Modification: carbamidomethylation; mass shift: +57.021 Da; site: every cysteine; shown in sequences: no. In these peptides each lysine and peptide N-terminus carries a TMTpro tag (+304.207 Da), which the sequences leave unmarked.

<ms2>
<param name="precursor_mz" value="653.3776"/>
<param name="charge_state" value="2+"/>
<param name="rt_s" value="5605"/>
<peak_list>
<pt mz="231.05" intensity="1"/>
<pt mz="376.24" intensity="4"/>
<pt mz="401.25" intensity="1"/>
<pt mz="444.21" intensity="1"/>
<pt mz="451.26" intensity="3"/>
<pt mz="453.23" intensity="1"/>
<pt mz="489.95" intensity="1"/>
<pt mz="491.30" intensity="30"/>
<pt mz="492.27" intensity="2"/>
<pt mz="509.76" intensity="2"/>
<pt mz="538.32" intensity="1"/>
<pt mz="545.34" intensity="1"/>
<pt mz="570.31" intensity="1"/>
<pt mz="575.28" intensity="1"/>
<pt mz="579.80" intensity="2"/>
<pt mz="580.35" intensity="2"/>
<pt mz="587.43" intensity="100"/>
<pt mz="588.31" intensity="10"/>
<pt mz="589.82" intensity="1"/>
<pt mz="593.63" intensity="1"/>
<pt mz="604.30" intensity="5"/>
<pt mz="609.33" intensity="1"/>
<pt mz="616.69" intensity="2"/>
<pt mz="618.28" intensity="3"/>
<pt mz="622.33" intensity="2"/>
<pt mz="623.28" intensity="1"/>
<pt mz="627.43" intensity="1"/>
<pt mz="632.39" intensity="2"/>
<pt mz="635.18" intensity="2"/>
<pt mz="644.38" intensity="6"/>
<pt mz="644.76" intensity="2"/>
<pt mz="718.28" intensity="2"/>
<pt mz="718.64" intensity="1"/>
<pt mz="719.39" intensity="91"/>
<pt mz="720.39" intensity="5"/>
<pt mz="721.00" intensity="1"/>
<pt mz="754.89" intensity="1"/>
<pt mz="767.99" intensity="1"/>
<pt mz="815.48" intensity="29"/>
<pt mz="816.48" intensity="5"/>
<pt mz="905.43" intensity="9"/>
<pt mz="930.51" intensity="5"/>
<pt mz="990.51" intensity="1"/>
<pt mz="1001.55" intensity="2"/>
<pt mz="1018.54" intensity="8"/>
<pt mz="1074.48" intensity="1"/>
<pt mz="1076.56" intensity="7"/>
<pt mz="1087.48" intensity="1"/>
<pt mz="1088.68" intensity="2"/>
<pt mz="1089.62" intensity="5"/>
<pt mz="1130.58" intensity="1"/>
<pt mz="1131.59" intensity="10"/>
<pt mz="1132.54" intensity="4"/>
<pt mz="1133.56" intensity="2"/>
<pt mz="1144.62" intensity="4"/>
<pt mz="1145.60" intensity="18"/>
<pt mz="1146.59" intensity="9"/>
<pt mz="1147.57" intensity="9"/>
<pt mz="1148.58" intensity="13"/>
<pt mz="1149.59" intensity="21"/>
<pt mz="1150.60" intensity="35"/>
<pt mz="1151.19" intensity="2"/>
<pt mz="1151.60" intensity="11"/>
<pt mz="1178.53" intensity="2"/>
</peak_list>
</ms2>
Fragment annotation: 587.43: y4, 815.48: y6 +LD, 930.51: y7 +D, 376.24: b1 +A, 491.30: b2 +D, 604.30: b3 +L, 719.39: b4 +D, 905.43: b5 +W, 1018.54: b6 +L, 1131.59: b7 +L, 644.38: precursor-18^2+, 492.27: b2 iso1, 588.31: y4 iso1, 720.39: b4 iso1, 816.48: y6 iso1, 1132.54: b7 iso1
First choice: ADLDWLLR (prob. 0.99)
Mods: only the fixed ones | Mass error: -0.5 ppm | Matched intensity: 63% | Protein: Dimethylglycine oxidase (KY5_1140, A0A291Q3R3) | Protein positions: 570-577 | Organism: Streptomyces formicae | Neutral mass: 1304.741 Da | Order not fixed by the main ion series: none

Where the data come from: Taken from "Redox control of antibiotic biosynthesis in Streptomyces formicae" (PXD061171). Organism(s): Streptomyces formicae. Sample conditions: material: whole-cell biomass; medium: SFM agar; time: 5 days growth. enzyme=trypsin. Acquired on Orbitrap Eclipse with CID. Fragment m/z values are accurate only to about 0.5.